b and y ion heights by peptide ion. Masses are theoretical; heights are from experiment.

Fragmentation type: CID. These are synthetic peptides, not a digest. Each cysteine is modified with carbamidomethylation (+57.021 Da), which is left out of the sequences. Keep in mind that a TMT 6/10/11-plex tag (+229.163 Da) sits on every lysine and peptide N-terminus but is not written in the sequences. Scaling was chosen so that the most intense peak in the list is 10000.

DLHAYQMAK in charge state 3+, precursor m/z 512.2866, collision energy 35
[
[224.160, 200] <y2++>
[289.680, 200] <y3++>
[298.174, 3101] <b3++>
[333.692, 5298] <b4++>
[345.197, 2700] <b1>
[353.710, 300] <y4++>
[376.276, 3401] <y1>
[415.224, 3601] <b5++>
[435.241, 500] <y5++>
[447.313, 6401] <y2>
[458.281, 700] <b2>
[470.760, 600] <y6++>
[479.253, 10000] <b6++>
[539.289, 100] <y7++>
[544.773, 3701] <b7++>
[578.353, 6699] <y3>
[580.292, 2200] <b8++>
[595.340, 2900] <b3>
[666.377, 2100] <b4>
[706.412, 3000] <y4>
[829.441, 1200] <b5>
[869.475, 500] <y5>
[940.512, 200] <y6>
]

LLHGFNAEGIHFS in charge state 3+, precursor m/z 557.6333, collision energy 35
[
[253.118, 1200] <y2>
[297.202, 3601] <b3++>
[325.713, 4199] <b4++>
[343.254, 800] <b1>
[390.177, 2000] <y3>
[399.247, 2000] <b5++>
[456.338, 10000] <b2>
[491.787, 8999] <b7++>
[503.261, 400] <y4>
[539.751, 1400] <y10++>
[584.819, 6602] <b9++>
[593.397, 2800] <b3>
[608.281, 200] <y11++>
[641.361, 8198] <b10++>
[650.419, 800] <b4>
[689.325, 1600] <y6>
[709.891, 7598] <b11++>
[760.362, 2000] <y7>
[797.487, 400] <b5>
[874.405, 2800] <y8>
[1021.474, 400] <y9>
[1078.495, 1200] <y10>
[1281.715, 600] <b10>
]

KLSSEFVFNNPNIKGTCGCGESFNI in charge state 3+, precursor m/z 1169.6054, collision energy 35
[
[394.276, 196] <b3++>
[502.313, 2943] <b5++>
[575.847, 4904] <b6++>
[587.428, 1177] <b1>
[625.381, 6279] <b7++>
[666.309, 392] <y6>
[698.916, 3139] <b8++>
[700.512, 785] <b2>
[755.937, 6475] <b9++>
[779.863, 392] <y12++>
[787.544, 1177] <b3>
[812.959, 10000] <b10++>
[826.340, 392] <y7>
[861.485, 1766] <b11++>
[874.576, 588] <b4>
[883.361, 1177] <y8>
[893.427, 588] <y14++>
[918.506, 2550] <b12++>
[941.953, 5101] <y15++>
[975.048, 5297] <b13++>
[998.975, 2158] <y16++>
[1003.619, 2550] <b5>
[1043.392, 1177] <y9>
[1055.996, 981] <y17++>
[1129.530, 1766] <y18++>
[1144.440, 981] <y10>
[1150.687, 2354] <b6>
[1153.677, 8434] <b14++>
[1182.188, 1961] <b15++>
[1201.461, 2550] <y11>
[1232.712, 4511] <b16++>
[1249.756, 6475] <b7>
[1252.599, 392] <y20++>
[1312.727, 3726] <b17++>
[1341.238, 2747] <b18++>
[1396.824, 3532] <b8>
[1404.152, 981] <y23++>
[1421.253, 1177] <b19++>
[1449.764, 1570] <b20++>
[1510.867, 4119] <b9>
[1514.285, 4904] <b21++>
[1557.801, 1961] <b22++>
[1558.719, 4511] <y12>
[1624.910, 8238] <b10>
[1631.336, 1373] <b23++>
[1671.803, 981] <y13>
[1688.357, 196] <b24++>
[1785.846, 392] <y14>
[1836.006, 392] <b12>
[1882.899, 3726] <y15>
[1949.090, 392] <b13>
[1996.942, 588] <y16>
]

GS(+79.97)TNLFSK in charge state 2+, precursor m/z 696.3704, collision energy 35
[
[287.192, 1300] <b1>
[376.276, 2500] <y1>
[454.190, 1899] <b2>
[463.308, 4600] <y2>
[553.278, 200] <y7++>
[555.238, 300] <b3>
[610.376, 5298] <y3>
[669.281, 1801] <b4>
[723.460, 3101] <y4>
[782.365, 2600] <b5>
[837.503, 3201] <y5>
[929.433, 2600] <b6>
[938.551, 10000] <y6>
[1016.465, 300] <b7>
[1105.549, 300] <y7>
]

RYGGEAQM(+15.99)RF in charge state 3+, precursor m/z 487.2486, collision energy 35
[
[396.714, 6665] <b5++>
[432.232, 10000] <b6++>
[469.223, 10000] <y3>
[496.262, 3333] <b7++>
]

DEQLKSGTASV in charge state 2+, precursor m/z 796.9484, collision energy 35
[
[345.197, 3401] <b1>
[377.203, 300] <y4>
[434.225, 200] <y5>
[474.240, 2300] <b2>
[496.303, 100] <y8++>
[521.257, 400] <y6>
[536.824, 4600] <b5++>
[560.332, 300] <y9++>
[580.340, 2400] <b6++>
[602.298, 2500] <b3>
[608.851, 2900] <b7++>
[624.854, 500] <y10++>
[659.374, 4800] <b8++>
[694.893, 10000] <b9++>
[715.382, 2600] <b4>
[738.409, 9902] <b10++>
[878.514, 2300] <y7>
[991.599, 1400] <y8>
[1072.640, 1600] <b5>
[1119.657, 1899] <y9>
[1159.672, 300] <b6>
[1216.694, 400] <b7>
[1248.700, 1801] <y10>
]

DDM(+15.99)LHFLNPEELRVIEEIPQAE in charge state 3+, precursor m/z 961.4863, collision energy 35
[
[444.209, 1200] <y4>
[557.293, 200] <y5>
[616.303, 200] <b8++>
[928.462, 200] <y8>
[939.994, 100] <y16++>
[977.998, 100] <b14++>
[1034.540, 900] <b15++>
[1099.062, 600] <b16++>
[1163.583, 2100] <b17++>
[1212.117, 200] <y20++>
[1220.125, 10000] <b18++>
[1332.681, 100] <b20++>
]

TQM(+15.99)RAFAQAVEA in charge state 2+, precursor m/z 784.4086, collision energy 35
[
[590.311, 1428] <b8++>
[625.829, 3572] <b9++>
[675.364, 5000] <b10++>
[735.367, 714] <y7>
[739.885, 10000] <b11++>
[762.413, 3572] <b4>
[833.450, 714] <b5>
]

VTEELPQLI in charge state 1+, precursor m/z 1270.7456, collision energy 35
[
[430.286, 400] <b2>
[470.297, 200] <y4>
[559.329, 1801] <b3>
[688.371, 7100] <b4>
[801.456, 10000] <b5>
[898.508, 300] <b6>
[1026.567, 1100] <b7>
[1139.651, 1300] <b8>
]

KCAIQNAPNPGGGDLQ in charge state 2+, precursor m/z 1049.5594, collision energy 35
[
[587.428, 1400] <b1>
[643.305, 7202] <y7>
[671.389, 200] <b8++>
[728.411, 3101] <b9++>
[747.459, 300] <b2>
[757.348, 300] <y8>
[776.937, 400] <b10++>
[805.448, 1400] <b11++>
[818.496, 1000] <b3>
[833.959, 1400] <b12++>
[854.400, 5400] <y9>
[862.469, 1100] <b13++>
[919.983, 8501] <b14++>
[925.437, 1200] <y10>
[931.580, 3201] <b4>
[976.525, 7798] <b15++>
[1059.639, 1600] <b5>
[1167.539, 400] <y12>
[1173.681, 3601] <b6>
[1244.719, 10000] <b7>
[1341.771, 400] <b8>
[1455.814, 7700] <b9>
[1511.691, 100] <y15>
[1609.888, 200] <b11>
]